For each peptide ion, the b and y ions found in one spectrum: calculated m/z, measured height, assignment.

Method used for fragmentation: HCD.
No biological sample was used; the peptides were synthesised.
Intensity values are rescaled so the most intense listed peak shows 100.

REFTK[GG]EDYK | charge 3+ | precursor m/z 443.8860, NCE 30
- 147.113[34] y1
- 286.151[21] b2
- 310.176[100] y2
- 388.706[2] b5²⁺
- 425.203[40] y3
- 433.219[33] b3
- 534.267[31] b4
- 554.246[46] y4
- 796.384[8] y5
- 1020.474[2] b7

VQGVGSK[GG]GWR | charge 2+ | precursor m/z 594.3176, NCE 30
- 175.119[5] y1
- 228.134[33] b2
- 285.156[22] b3
- 361.198[2] y2
- 374.198[1] y5²⁺
- 384.224[3] b4
- 402.709[5] y6²⁺
- 418.220[9] y3
- 452.243[2] y7²⁺
- 480.754[6] y8²⁺
- 544.783[7] y9²⁺
- 660.358[5] y4
- 747.390[7] y5
- 770.416[1] b7
- 804.411[51] y6
- 903.480[10] y7
- 960.501[100] y8
- 1088.560[2] y9

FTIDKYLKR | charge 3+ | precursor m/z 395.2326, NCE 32
- 175.119[44] y1
- 208.653[1] y3²⁺
- 249.123[9] b2
- 290.184[4] y4²⁺
- 303.214[19] y2
- 354.232[31] y5²⁺
- 411.745[46] y6²⁺
- 416.298[44] y3
- 468.287[29] y7²⁺
- 518.811[29] y8²⁺
- 579.361[93] y4
- 707.456[45] y5
- 822.483[100] y6
- 935.567[2] y7

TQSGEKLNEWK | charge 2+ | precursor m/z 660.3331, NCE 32
- 147.113[34] y1
- 230.114[87] b2
- 317.146[14] b3
- 333.192[59] y2
- 462.235[5] y3
- 494.241[2] b9²⁺
- 502.264[1] y8²⁺
- 503.210[6] b5
- 545.780[33] y9²⁺
- 576.278[18] y4
- 609.809[10] y10²⁺
- 631.305[2] b6
- 689.362[20] y5
- 744.389[6] b7
- 817.457[19] y6
- 858.432[7] b8
- 946.499[5] y7
- 987.474[28] b9
- 1003.521[25] y8
- 1090.553[100] y9
- 1173.553[7] b10

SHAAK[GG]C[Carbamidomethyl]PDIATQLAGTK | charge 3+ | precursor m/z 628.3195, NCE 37
- 147.113[12] y1
- 225.098[100] b2
- 248.160[9] y2
- 296.135[46] b3
- 305.182[29] y3
- 367.172[31] b4
- 376.219[38] y4
- 489.303[31] y5
- 491.214[8] b8²⁺
- 609.310[17] b5
- 617.362[11] y6
- 718.409[42] y7
- 769.341[22] b6
- 789.446[61] y8
- 902.531[18] y9
- 981.421[12] b8
- 1017.557[10] y10
- 1094.505[3] b9
- 1114.610[21] y11
- 1274.641[5] y12

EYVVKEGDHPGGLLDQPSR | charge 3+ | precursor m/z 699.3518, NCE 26
- 175.119[3] y1
- 293.113[25] b2
- 359.204[5] y3
- 392.182[20] b3
- 487.262[37] y4
- 491.250[6] b4
- 520.280[100] y10²⁺
- 529.251[14] b9²⁺
- 588.810[10] y11²⁺
- 606.288[6] b11²⁺
- 634.799[4] b12²⁺
- 646.323[2] y12²⁺
- 674.834[14] y13²⁺
- 691.341[7] b13²⁺
- 715.373[15] y6
- 739.355[29] y14²⁺
- 747.883[2] b14²⁺
- 748.388[6] b6
- 803.403[45] y15²⁺
- 805.409[27] b7
- 828.457[4] y7
- 852.937[48] y16²⁺
- 869.426[3] b16²⁺
- 885.479[7] y8
- 902.471[27] y17²⁺
- 920.436[7] b8
- 942.500[10] y9
- 1039.553[22] y10
- 1057.495[28] b9

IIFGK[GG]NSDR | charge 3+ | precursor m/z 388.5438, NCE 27
- 175.119[28] y1
- 227.175[32] b2
- 290.146[10] y2
- 367.183[35] y5²⁺
- 377.178[33] y3
- 395.694[28] y6²⁺
- 469.228[100] y7²⁺
- 491.221[72] y4
- 525.770[12] y8²⁺
- 733.359[39] y5
- 790.380[80] y6
- 937.449[15] y7

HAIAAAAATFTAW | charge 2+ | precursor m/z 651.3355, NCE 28
- 205.097[100] y1
- 209.103[9] b2
- 276.134[40] y2
- 303.672[4] b7²⁺
- 322.187[6] b3
- 339.190[17] b8²⁺
- 377.182[6] y3
- 389.714[35] b9²⁺
- 393.224[6] b4
- 463.248[3] b10²⁺
- 464.262[8] b5
- 513.772[18] b11²⁺
- 524.250[3] y4
- 535.299[19] b6
- 549.291[5] b12²⁺
- 606.336[27] b7
- 677.373[55] b8
- 778.421[32] b9
- 925.489[9] b10
- 1026.537[11] b11
- 1097.574[17] b12

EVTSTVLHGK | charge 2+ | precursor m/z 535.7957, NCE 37
- 147.113[3] y1
- 204.134[31] y2
- 229.118[25] b2
- 277.176[1] y5²⁺
- 327.700[3] y6²⁺
- 330.166[3] b3
- 341.193[100] y3
- 421.740[5] y8²⁺
- 454.277[43] y4
- 553.346[26] y5
- 654.393[37] y6
- 741.425[42] y7
- 842.473[60] y8
- 941.541[1] y9

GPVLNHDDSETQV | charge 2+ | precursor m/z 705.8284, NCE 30
- 118.086[13] y1
- 155.081[27] b2
- 246.145[41] y2
- 254.150[33] b3
- 347.193[20] y3
- 532.736[38] b10²⁺
- 583.260[36] b11²⁺
- 647.289[26] b12²⁺
- 848.390[24] b8
- 935.422[26] b9
- 1064.464[100] b10
- 1165.512[65] b11

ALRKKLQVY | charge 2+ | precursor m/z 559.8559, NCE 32
- 182.081[19] y1
- 185.128[9] b2
- 281.150[8] y2
- 341.230[7] b3
- 355.755[6] b6²⁺
- 409.208[3] y3
- 419.785[25] b7²⁺
- 469.325[100] b4
- 597.419[13] b5
- 710.504[13] b6
- 838.562[18] b7

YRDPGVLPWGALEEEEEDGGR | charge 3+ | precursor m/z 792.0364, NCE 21
- 289.162[7] y3
- 401.216[7] b7²⁺
- 404.189[10] y4
- 449.743[14] b8²⁺
- 525.205[3] y9²⁺
- 533.231[14] y5
- 542.782[7] b9²⁺
- 571.293[17] b10²⁺
- 581.747[10] y10²⁺
- 606.812[52] b11²⁺
- 645.776[7] y12²⁺
- 662.274[17] y6
- 663.354[34] b12²⁺
- 688.341[28] b6
- 727.875[34] b13²⁺
- 787.342[100] y14²⁺
- 801.425[79] b7
- 843.884[21] y15²⁺
- 856.918[14] b15²⁺
- 920.359[41] y8
- 921.929[10] y17²⁺
- 985.960[7] b17²⁺
- 1043.474[3] b18²⁺
- 1049.402[45] y9
- 1084.557[7] b9
- 1162.486[17] y10
- 1212.616[14] b11
- 1233.523[7] y11
- 1290.544[14] y12
- 1325.700[7] b12
- 1476.624[3] y13
- 1573.677[7] y14

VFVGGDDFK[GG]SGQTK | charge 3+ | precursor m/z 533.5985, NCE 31
- 147.113[28] y1
- 247.144[93] b2
- 248.160[20] y2
- 381.709[15] y6²⁺
- 433.241[30] y4
- 455.243[10] y7²⁺
- 520.273[100] y5
- 570.270[37] y9²⁺
- 598.781[35] y10²⁺
- 627.291[97] y11²⁺
- 676.826[95] y12²⁺
- 750.360[30] y13²⁺
- 762.410[46] y6
- 909.479[24] y7
- 1024.506[16] y8
- 1139.533[10] y9
- 1196.554[7] y10
- 1253.576[32] y11